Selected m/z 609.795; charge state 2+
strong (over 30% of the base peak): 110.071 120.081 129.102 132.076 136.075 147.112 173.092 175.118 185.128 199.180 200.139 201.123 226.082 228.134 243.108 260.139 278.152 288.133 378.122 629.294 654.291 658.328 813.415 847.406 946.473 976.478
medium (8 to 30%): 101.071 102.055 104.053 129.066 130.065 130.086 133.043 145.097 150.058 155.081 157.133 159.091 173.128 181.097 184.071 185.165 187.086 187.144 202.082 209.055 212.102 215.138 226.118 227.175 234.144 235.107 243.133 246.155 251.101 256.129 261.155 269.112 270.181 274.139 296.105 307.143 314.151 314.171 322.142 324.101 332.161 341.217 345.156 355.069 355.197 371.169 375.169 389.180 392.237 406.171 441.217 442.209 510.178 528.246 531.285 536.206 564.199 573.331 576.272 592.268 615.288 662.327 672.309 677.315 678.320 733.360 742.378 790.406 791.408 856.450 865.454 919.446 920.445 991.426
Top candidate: NQYAITSYMK (secure, 99%)
Chemical formula: C54H83N13O17S
Bonds covered: 8 of 9
From protein: Protein disulfide-isomerase (LOC116301764, A0A6P8IJX6)
Observed mass: 1217.575 Da
Stretches of unproven order: N1-Q2
Fragment ions:
| m/z | ion |
|---|---|
| 136.075 | imm Y |
| 129.102 | y1-H2O |
| 147.112 | y1 |
| 243.108 | b2 |
| 813.415 | y7 |
| 629.294 | y5 |
| 226.082 | b2-NH3 |
| 976.478 | y8 |
| 278.152 | y2 |
| 104.053 | imm M |
| 130.086 | y1-NH3 |
| 441.217 | y3 |
| 742.378 | y6 |
| 528.246 | y4 |
| 406.171 | b3 |
| 101.071 | imm Q |

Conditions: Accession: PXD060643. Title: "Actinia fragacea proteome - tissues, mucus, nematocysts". Taxonomy: Actinia fragacea. The sample: material: nematocysts; extract: SDT buffer protein extract, trypsin digest. Cleaved with trypsin. The instrument used was Q Exactive HF.